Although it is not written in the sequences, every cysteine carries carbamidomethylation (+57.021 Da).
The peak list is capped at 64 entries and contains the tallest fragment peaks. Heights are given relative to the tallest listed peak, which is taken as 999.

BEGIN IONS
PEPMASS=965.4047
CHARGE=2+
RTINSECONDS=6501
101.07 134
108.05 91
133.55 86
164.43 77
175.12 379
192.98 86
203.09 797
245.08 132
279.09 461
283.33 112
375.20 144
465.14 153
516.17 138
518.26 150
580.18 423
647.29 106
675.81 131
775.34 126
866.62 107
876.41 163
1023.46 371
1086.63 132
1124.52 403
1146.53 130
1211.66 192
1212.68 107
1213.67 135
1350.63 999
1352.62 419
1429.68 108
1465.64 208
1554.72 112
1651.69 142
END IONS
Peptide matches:
* M(ox)MGEDPETFTQEDIDR, 0.60
* MM(ox)GEDPETFTQEDIDR, 0.40
The fragments leave the site open.
Source protein: Small ribosomal subunit protein uS9m (MRPS9, P82933); Organism: Homo sapiens; Precursor neutral mass: 1928.795 Da
Fragment ions, taking the likeliest candidate:
| m/z | ion |
|---|---|
| 1350.63 | y11 |
| 279.09 | b2 |
| 580.18 | b5 |
| 1124.52 | y9 |
| 175.12 | y1 |
| 1023.46 | y8 |
| 1465.64 | y12 |
| 876.41 | y7 |
| 465.14 | b4 |
| 518.26 | y4 |
| 1651.69 | y14 |
| 516.17 | b5-CH4SO |
| 101.07 | immonium Q |
| 675.81 | y11(2+) |
| 647.29 | y5 |

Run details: Sample: Homo sapiens. Sample details: method: Q Exactive, LC-MS/MS. Peptide fragmentation: HCD.